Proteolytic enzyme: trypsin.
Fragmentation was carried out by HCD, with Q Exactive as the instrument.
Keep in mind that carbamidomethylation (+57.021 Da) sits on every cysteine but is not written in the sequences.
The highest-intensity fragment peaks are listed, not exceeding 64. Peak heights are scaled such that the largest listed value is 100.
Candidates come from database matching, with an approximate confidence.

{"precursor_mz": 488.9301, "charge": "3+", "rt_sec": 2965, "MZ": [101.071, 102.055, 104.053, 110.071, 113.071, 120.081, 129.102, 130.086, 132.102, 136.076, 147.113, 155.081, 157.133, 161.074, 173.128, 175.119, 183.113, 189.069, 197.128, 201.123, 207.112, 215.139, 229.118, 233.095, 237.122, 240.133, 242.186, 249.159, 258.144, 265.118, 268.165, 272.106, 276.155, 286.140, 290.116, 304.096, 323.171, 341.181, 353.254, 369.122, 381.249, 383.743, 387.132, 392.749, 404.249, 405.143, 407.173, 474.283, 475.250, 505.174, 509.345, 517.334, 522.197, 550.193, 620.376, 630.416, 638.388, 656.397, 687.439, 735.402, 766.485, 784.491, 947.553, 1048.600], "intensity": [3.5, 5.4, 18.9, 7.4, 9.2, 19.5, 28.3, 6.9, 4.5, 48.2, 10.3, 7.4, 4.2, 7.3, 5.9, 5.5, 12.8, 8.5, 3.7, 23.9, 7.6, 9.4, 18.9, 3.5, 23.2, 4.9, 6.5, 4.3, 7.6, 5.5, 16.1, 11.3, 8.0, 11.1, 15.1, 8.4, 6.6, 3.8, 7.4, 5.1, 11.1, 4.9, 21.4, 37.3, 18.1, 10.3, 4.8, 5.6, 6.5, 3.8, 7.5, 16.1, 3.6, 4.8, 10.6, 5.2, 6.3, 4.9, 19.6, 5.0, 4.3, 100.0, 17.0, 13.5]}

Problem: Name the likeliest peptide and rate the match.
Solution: IDGMTYPGIIKEK - secure

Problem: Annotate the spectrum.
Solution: 147.113 (y1) | 276.155 (y2) | 404.249 (y3) | 517.334 (y4) | 630.416 (y5) | 687.439 (y6) | 784.491 (y7) | 392.749 (y7^2) | 947.553 (y8) | 474.283 (y8^2) | 1048.600 (y9) | 229.118 (b2) | 286.140 (b3) | 129.102 (y1-H2O) | 130.086 (y1-NH3) | 766.485 (y7-H2O) | 383.743 (y7-H2O^2) | 201.123 (a2) | 258.144 (a3) | 155.081 (internal-PG) | 161.074 (internal-GM-CO) | 189.069 (internal-GM) | 233.095 (internal-MT) | 237.122 (internal-TY-CO) | 242.186 (internal-IK) | 265.118 (internal-TY) | 268.165 (internal-PGI) | 272.106 (internal-GMT-H2O) | 290.116 (internal-GMT) | 304.096 (internal-DGM) | 381.249 (internal-PGII) | 405.143 (internal-DGMT) | 509.345 (internal-PGIIK) | 638.388 (internal-PGIIKE) | 102.055 (Imm-E) | 104.053 (Imm-M) | 136.076 (Imm-Y)

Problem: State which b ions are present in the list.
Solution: b2 and b3.

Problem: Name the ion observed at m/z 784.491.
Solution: m/z 784.491 is identified as y7, representing the last 7 residues (PGIIKEK), charge 1+.

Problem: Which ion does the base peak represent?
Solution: For m/z 784.491, the assignment is y7: the last 7 residues (PGIIKEK), charge 1+.

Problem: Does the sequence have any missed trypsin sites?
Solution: The sequence shows 1: after K11.